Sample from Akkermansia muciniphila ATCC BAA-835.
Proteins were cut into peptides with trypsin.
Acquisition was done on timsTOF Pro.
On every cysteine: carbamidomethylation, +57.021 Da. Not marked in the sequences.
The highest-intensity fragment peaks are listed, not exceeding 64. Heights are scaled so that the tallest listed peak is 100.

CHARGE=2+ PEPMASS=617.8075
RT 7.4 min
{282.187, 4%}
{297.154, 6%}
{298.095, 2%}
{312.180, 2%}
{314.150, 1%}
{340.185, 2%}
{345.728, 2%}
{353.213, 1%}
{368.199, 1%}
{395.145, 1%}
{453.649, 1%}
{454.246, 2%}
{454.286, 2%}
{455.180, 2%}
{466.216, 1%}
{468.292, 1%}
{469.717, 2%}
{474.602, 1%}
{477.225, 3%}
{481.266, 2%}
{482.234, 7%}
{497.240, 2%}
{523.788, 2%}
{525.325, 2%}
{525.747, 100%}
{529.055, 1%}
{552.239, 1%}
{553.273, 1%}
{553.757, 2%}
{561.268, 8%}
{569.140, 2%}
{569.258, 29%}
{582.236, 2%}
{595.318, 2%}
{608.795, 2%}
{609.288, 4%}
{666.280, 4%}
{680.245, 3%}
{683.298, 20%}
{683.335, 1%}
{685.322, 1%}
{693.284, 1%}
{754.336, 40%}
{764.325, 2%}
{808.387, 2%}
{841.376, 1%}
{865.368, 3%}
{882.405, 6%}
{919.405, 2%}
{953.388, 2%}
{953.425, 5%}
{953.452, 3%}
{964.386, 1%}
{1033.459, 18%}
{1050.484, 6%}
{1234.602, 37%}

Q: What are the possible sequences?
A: LAPAQANPCHR
Estimated confidence: 0.99

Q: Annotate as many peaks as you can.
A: 312.180 y2 | 569.258 y4 | 683.298 y5 | 754.336 y6 | 882.405 y7 | 953.425 y8 | 477.225 y8(2+) | 1050.484 y9 | 525.747 y9(2+) | 561.268 y10(2+) | 353.213 b4 | 481.266 b5 | 455.180 y3-NH3 | 552.239 y4-NH3 | 666.280 y5-NH3 | 865.368 y7-NH3 | 1033.459 y9-NH3 | 608.795 p-H2O(2+) | 609.288 p-NH3(2+) | 1234.602 p | 297.154 int(PAQ) | 298.095 int(CH) | 395.145 int(PCH) | 482.234 int(PAQAN)